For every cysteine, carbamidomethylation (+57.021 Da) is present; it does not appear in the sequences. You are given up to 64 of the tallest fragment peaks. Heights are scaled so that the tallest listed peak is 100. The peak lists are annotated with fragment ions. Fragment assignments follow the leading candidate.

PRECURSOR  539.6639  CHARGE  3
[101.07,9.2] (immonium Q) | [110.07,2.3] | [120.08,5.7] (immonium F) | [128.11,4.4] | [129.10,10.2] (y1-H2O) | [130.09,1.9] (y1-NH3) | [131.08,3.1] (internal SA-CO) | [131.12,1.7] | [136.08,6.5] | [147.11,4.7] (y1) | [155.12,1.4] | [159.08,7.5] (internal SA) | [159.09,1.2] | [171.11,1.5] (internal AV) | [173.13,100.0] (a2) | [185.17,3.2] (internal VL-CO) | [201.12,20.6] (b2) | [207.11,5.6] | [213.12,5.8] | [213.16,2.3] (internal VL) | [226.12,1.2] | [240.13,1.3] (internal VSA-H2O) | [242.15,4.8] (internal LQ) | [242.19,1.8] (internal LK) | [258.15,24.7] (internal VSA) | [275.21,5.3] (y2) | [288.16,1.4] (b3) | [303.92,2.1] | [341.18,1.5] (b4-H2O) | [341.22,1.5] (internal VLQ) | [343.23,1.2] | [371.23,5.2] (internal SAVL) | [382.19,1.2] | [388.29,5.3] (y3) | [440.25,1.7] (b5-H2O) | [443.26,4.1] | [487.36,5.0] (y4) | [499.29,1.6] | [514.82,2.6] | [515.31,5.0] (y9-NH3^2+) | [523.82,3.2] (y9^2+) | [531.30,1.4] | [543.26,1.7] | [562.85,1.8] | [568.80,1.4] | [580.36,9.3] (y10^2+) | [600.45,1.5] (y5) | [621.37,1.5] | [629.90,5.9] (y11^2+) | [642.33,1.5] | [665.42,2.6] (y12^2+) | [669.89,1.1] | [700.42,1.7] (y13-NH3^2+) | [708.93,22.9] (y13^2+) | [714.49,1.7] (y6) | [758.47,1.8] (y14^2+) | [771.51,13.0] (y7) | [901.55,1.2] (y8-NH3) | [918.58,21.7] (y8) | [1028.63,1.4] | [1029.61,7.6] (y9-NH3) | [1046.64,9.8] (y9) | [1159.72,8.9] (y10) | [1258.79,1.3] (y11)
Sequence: TVSAVLQFGNIVLKK (0.99)
Mods: none
Elemental formula: C75H129N19O20
Theoretical neutral mass: 1615.9661 Da
Precursor mass error: +2.3 ppm
Share of listed intensity explained: 86%
From protein: Myosin-14 (Myh14, Q6URW6)
Residues: 372-386
Taxon: Mus musculus
Neutral mass: 1615.970 Da
Residues the ladder does not order: none

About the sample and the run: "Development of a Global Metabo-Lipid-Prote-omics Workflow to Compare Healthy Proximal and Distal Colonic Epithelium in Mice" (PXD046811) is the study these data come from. Source species: Mus musculus. Proteins were digested with trypsin. Instrument and fragmentation method: Q Exactive HF-X, HCD.